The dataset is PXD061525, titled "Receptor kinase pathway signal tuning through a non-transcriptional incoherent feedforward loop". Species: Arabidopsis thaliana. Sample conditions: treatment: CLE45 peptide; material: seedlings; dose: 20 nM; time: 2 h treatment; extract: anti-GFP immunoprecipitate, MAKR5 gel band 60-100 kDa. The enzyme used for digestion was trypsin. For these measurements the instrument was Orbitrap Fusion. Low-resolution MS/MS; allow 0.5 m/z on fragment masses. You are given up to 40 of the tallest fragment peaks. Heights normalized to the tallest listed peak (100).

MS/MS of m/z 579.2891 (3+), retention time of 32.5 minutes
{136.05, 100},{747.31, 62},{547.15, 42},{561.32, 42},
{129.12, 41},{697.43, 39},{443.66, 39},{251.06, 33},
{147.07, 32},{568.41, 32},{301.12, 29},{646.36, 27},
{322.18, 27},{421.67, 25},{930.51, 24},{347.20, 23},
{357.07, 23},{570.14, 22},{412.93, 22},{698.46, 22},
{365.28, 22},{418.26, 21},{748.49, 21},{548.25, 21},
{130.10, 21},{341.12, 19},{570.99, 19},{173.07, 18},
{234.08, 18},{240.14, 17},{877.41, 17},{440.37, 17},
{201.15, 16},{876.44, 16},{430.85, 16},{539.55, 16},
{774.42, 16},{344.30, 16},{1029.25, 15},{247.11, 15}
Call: LHAFVEYETVEAAEK
Confidence: 0.99
Runners-up: nothing close
Calculated monoisotopic mass: 1734.8465 Da
Mass error: -0.6 ppm
Explained intensity: 57%
Bonds covered: 11 of 14
Precursor neutral mass: 1734.845 Da
Order not fixed by the main ion series: L1-H2, F4-V5, A13-E14
Marked peaks: y1 147.07 | y3 347.20 | y4 418.26 | y5 547.15 | y6 646.36 | y7 747.31 | y8 876.44 | b2 251.06 | b3 322.18 | b5 568.41 | b6 697.43 | b7^2 430.85 | y1-H2O 129.12 | y7-H2O^2 365.28 | b7-H2O^2 421.67 | imm Y 136.05 | b6 isotope 698.46 | y7 isotope 748.49